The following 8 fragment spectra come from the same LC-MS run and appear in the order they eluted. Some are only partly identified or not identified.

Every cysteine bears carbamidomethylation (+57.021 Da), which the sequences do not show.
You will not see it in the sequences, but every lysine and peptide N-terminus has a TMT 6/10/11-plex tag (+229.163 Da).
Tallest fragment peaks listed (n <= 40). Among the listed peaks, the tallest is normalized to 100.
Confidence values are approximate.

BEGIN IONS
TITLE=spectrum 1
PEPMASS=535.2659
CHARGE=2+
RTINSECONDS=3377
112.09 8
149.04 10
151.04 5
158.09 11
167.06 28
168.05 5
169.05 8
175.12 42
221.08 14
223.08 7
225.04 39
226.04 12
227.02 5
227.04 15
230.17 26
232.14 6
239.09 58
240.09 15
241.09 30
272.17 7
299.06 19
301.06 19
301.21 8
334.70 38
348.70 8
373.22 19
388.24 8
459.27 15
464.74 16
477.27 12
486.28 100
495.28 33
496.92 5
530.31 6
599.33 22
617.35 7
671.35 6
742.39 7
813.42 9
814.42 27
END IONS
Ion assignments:
- 175.12: y1
- 373.22: y3
- 301.21: b1
- 388.24: b2
- 459.27: b3
- 530.31: b4
- 158.09: y1-NH3
- 671.35: y7-H3PO4
- 599.33: b5-H3PO4
- 486.28: parent-H3PO4^2
- 112.09: Imm-R-NH3
- 230.17: cleaved tag
Proposed peptides:
#1 ASAAS[+79.9663]PTR - strong
Explained intensity: 37%
Precursor neutral mass: 1068.517 Da
Order taken from the database: P6-T7

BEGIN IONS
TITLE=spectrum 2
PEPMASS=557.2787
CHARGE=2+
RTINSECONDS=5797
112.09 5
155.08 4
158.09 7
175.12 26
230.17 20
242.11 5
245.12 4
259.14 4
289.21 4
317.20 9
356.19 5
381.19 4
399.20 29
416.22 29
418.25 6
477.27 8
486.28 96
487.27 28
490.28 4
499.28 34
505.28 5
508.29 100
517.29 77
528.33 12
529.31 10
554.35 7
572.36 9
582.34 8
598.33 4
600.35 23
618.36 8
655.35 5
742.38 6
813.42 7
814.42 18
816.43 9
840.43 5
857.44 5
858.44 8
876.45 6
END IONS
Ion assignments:
- 175.12: y1
- 416.22: y4
- 529.31: y5
- 317.20: b1
- 418.25: b2
- 158.09: y1-NH3
- 245.12: y2-NH3
- 399.20: y4-NH3
- 598.33: y6-H3PO4
- 487.27: b3-H3PO4
- 600.35: b4-H3PO4
- 289.21: a1
- 508.29: parent-H3PO4^2
- 155.08: PG internal
- 242.11: PGS internal
- 112.09: Imm-R-NH3
- 230.17: cleaved tag
Proposed peptides:
#1 STS[+79.9663]IPGSR - very strong
Explained intensity: 47%
Precursor neutral mass: 1112.543 Da
Order taken from the database: P5-S7

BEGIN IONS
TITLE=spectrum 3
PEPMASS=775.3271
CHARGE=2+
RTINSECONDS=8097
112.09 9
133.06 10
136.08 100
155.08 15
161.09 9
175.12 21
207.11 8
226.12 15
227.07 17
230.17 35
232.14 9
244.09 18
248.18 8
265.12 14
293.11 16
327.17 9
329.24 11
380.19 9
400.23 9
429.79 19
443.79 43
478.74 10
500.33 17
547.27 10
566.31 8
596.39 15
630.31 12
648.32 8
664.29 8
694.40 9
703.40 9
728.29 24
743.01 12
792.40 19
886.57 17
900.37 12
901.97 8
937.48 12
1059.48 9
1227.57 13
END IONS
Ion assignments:
- 133.06: y1
- 900.37: b6
- 244.09: y2-H2O
- 400.23: b2-H3PO4
- 547.27: b3-H3PO4
- 648.32: b4-H3PO4
- 728.29: b4-H2O
- 226.12: PGA internal
- 380.19: PGPGA internal
- 136.08: Imm-Y
- 230.17: cleaved tag
Proposed peptides:
#1 TS[+79.9663]M[+15.9949]TPGPGAYEN - weak
#2 T[+79.9663]SM[+15.9949]TPGPGAYEN - very weak
#3 TSM[+15.9949]T[+79.9663]PGPGAYEN - very weak
Precursor neutral mass: 1548.640 Da

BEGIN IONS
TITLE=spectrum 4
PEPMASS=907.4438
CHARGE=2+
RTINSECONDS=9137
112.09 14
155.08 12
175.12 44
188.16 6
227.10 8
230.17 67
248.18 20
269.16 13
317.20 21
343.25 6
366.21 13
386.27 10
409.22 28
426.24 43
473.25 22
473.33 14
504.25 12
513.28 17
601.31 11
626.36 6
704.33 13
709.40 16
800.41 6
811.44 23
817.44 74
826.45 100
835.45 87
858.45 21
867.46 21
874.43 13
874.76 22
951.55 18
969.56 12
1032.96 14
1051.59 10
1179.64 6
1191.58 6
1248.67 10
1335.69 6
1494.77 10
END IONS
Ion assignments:
- 175.12: y1
- 426.24: y4
- 513.28: y5
- 626.36: y6
- 317.20: b1
- 409.22: y4-NH3
- 709.40: y7-CH4SO
- 1051.59: y10-CH4SO
- 1179.64: y11-CH4SO
- 473.25: b3-H3PO4
- 601.31: b4-H3PO4
- 858.45: parent-H3PO4^2
- 112.09: Imm-R-NH3
- 230.17: cleaved tag
Proposed peptides:
#1 SSS[+79.9663]QTQLM[+15.9949]LSPPGR - weak
#2 SS[+79.9663]SQTQLM[+15.9949]LSPPGR - very weak
#3 SSSQT[+79.9663]QLM[+15.9949]LSPPGR - very weak
Precursor neutral mass: 1812.873 Da

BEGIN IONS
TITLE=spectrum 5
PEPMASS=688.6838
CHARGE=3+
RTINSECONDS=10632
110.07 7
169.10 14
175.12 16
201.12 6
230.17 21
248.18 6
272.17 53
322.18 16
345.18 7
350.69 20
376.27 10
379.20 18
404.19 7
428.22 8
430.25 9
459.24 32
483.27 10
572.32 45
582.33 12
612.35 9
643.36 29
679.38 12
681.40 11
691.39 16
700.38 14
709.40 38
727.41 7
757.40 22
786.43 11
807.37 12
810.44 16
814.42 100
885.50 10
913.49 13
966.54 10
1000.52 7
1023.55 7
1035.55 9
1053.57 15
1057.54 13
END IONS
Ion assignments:
- 175.12: y1
- 272.17: y2
- 807.37: y7
- 404.19: y7^2
- 459.24: b3
- 572.32: b4
- 643.36: b5
- 700.38: b6
- 757.40: b7
- 814.42: b8
- 913.49: b9
- 1000.52: b10
- 1057.54: b11
- 428.22: y4-H3PO4
- 612.35: y6-H3PO4
- 709.40: y7-H3PO4
- 810.44: y8-H3PO4
- 966.54: y10-H3PO4
- 1053.57: y11-H3PO4
- 786.43: a8
- 885.50: a9
- 169.10: PA internal
- 201.12: VT internal
- 345.18: SGVT internal
- 230.17: cleaved tag
Proposed peptides:
#1 GGDLAGGGVSGVTPALSS[+79.9663]PR - strong
#2 GGDLAGGGVSGVTPALS[+79.9663]SPR - very weak
Explained intensity: 76%
Precursor neutral mass: 2063.030 Da
Order taken from the database: G1-D3, V12-T13, P14-S18

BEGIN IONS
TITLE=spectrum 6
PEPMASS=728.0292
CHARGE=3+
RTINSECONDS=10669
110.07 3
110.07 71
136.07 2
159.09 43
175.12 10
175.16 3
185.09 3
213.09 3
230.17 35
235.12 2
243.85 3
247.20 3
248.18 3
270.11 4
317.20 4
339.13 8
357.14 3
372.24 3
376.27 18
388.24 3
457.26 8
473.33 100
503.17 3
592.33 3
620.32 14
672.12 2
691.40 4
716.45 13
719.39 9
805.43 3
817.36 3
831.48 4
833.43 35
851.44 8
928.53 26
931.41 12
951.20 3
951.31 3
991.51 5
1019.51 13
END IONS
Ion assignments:
- 376.27: y1
- 473.33: y2
- 716.45: y5
- 831.48: y6
- 928.53: y7
- 317.20: b1
- 388.24: b2
- 817.36: b5
- 931.41: b6
- 457.26: b3-H3PO4
- 620.32: b4-H3PO4
- 719.39: b5-H3PO4
- 833.43: b6-H3PO4
- 1019.51: b7-H3PO4
- 185.09: PD-CO internal
- 213.09: PD internal
- 235.12: HP internal
- 270.11: PDG internal
- 357.14: PDGS internal
- 110.07: Imm-H
- 136.07: Imm-Y
- 159.09: Imm-W
- 230.17: cleaved tag
Proposed peptides:
#1 SAS[+79.9663]YVNWHPDGSVPK - very strong
Explained intensity: 86%
Precursor neutral mass: 2181.066 Da
Order taken from the database: S3-V5, W7-H8, G11-V13

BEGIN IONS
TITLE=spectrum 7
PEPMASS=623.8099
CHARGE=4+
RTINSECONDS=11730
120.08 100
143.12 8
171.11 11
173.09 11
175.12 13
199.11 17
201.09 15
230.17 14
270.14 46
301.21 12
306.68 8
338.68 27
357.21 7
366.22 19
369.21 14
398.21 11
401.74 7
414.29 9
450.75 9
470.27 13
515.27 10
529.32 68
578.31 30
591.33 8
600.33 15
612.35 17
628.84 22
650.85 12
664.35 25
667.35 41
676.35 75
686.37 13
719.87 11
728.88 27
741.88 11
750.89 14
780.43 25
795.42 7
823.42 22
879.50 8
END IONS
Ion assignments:
- 175.12: y1
- 301.21: b1
- 414.29: b2
- 529.32: b3
- 676.35: b4
- 823.42: b5
- 450.75: y8-H3PO4^2
- 515.27: y9-H3PO4^2
- 600.33: y11-H3PO4^2
- 650.85: y12-H3PO4^2
- 686.37: y13-H3PO4^2
- 750.89: y14-H3PO4^2
- 612.35: b4-CH4SO
- 795.42: a5
- 143.12: GL-CO internal
- 171.11: GL internal
- 173.09: AT internal
- 201.09: AE internal
- 120.08: Imm-F
- 230.17: cleaved tag
Proposed peptides:
#1 ALDM[+15.9949]FAEATGLEASQLRTS[+79.9663]R - weak
#2 ALDM[+15.9949]FAEATGLEAS[+79.9663]QLRTSR - very weak
#3 ALDM[+15.9949]FAEATGLEASQLRT[+79.9663]SR - very weak
Precursor neutral mass: 2491.210 Da

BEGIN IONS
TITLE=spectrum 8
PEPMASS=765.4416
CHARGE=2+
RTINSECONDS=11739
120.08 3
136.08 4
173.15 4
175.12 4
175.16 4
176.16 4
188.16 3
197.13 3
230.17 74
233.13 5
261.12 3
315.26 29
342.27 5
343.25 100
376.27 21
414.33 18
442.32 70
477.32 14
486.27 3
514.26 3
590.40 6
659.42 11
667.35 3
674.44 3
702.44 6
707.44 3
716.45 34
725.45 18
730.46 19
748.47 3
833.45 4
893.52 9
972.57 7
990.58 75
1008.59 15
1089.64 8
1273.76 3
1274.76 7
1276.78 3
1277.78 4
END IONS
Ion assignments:
- 376.27: y1
- 477.32: y2
- 590.40: y3
- 343.25: b1
- 442.32: b2
- 702.44: b4
- 659.42: y4-H3PO4
- 730.46: y5-H3PO4
- 893.52: y6-H3PO4
- 990.58: y7-H3PO4
- 1089.64: y8-H3PO4
- 315.26: a1
- 414.33: a2
- 674.44: a4
- 716.45: parent-H3PO4^2
- 197.13: VP internal
- 233.13: PY-CO internal
- 261.12: PY internal
- 136.08: Imm-Y
- 230.17: cleaved tag
Proposed peptides:
#1 LVPYAS[+79.9663]LTK - very strong
Explained intensity: 83%
Precursor neutral mass: 1528.869 Da
Order taken from the database: P3-Y4, A5-S6

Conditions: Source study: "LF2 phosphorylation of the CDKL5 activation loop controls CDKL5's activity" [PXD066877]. Sample organism: Chlamydomonas reinhardtii. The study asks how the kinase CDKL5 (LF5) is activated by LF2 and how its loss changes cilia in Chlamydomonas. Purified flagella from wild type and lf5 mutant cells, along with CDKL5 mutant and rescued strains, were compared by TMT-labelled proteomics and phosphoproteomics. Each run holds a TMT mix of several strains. Sample details: method: TMT 6-plex, Q Exactive Plus. Peptides were produced with trypsin as the protease. The peptide ions were fragmented by HCD.